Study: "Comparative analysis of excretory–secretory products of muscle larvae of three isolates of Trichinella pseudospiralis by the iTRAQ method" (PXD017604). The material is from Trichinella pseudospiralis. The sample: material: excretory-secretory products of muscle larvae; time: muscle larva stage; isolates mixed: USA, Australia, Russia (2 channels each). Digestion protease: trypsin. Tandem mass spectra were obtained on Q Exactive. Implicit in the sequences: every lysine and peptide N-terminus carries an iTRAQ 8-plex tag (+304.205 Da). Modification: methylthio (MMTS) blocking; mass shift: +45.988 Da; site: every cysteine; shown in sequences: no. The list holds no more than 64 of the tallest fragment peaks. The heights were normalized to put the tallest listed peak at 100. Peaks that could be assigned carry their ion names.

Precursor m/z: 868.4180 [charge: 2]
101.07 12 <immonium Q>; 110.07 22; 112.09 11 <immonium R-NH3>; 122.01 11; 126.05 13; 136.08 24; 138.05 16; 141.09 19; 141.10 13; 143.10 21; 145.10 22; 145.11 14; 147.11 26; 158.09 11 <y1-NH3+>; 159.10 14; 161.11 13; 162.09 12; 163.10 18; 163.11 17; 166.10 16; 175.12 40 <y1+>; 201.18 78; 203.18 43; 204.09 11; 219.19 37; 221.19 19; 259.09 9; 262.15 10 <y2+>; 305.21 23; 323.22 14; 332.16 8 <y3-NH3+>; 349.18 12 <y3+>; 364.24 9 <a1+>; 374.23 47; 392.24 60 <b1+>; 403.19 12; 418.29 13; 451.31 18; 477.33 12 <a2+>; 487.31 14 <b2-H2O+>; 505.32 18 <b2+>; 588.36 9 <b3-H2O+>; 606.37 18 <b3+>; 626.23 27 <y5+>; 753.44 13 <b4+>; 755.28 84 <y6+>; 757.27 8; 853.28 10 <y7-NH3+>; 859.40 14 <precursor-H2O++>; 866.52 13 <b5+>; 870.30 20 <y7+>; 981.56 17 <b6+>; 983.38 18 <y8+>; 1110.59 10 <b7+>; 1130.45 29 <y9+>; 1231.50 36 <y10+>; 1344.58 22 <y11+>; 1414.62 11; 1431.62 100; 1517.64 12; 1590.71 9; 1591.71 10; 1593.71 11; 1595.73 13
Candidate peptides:
* SLTFLDECQSSR - high, 99%
Chemical formula: C65[13C]7H118N19[15N]O25S2
Calculated mass: 1734.8224 Da
Matched intensity: 41%
Bonds covered: 10 of 11
Measured neutral mass: 1734.821 Da
Order taken from the database: C8-Q9